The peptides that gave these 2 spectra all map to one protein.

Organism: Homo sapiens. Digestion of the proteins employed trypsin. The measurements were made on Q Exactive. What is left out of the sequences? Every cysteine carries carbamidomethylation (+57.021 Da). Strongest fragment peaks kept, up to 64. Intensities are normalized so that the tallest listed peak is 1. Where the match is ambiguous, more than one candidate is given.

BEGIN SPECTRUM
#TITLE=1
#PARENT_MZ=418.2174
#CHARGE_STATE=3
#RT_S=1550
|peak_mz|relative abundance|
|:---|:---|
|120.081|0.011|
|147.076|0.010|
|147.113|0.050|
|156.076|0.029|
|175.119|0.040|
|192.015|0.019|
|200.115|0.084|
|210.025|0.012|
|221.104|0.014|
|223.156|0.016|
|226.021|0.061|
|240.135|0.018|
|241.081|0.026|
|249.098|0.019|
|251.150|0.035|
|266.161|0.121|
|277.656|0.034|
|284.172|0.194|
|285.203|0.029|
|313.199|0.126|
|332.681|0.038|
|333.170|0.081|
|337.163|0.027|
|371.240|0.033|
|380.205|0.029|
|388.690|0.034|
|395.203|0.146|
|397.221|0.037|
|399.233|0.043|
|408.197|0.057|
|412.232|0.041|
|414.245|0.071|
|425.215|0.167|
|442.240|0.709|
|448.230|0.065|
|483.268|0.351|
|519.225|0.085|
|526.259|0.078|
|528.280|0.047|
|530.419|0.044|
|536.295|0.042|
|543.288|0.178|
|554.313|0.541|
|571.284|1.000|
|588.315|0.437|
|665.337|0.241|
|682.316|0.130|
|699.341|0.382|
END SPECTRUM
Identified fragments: y1 +K (147.113); y2 +H (284.172); y3 +Q (412.232); y4 +A (483.268); y5²⁺ +A (277.656); b1 +(carb)-R (200.115); b2 +L (313.199); b3 +E (442.240); b4 +E (571.284); b5 +Q (699.341); y2-H2O (266.161); y3-NH3 (395.203); y6-NH3 (665.337); y6-NH3²⁺ (333.170); b3-NH3 (425.215); b5-NH3 (682.316); a2 (285.203); a3 (414.245); a4 (543.288); AQH internal (337.163); AAQH internal (408.197)
Assignment: (carb)-RLEEQAAQHK (0.90)

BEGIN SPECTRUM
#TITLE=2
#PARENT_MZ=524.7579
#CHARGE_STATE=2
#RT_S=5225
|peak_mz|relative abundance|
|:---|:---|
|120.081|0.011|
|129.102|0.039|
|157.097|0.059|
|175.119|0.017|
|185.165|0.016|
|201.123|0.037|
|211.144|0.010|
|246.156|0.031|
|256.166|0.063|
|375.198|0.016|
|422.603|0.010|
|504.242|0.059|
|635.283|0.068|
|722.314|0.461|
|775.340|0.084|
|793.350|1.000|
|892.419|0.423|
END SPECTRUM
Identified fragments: y1 +R (175.119); y2 +A (246.156); y3 +E (375.198); y4 +E (504.242); y5 +M (635.283); y6 +S (722.314); y7 +A (793.350); y8 +V (892.419); b1 +(carb)-L (157.097); b2 +V (256.166); y7-H2O (775.340); a1 (129.102)
Assignment: (carb)-LVASMEEAR (0.85)

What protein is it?
Plectin (PLEC, Q15149).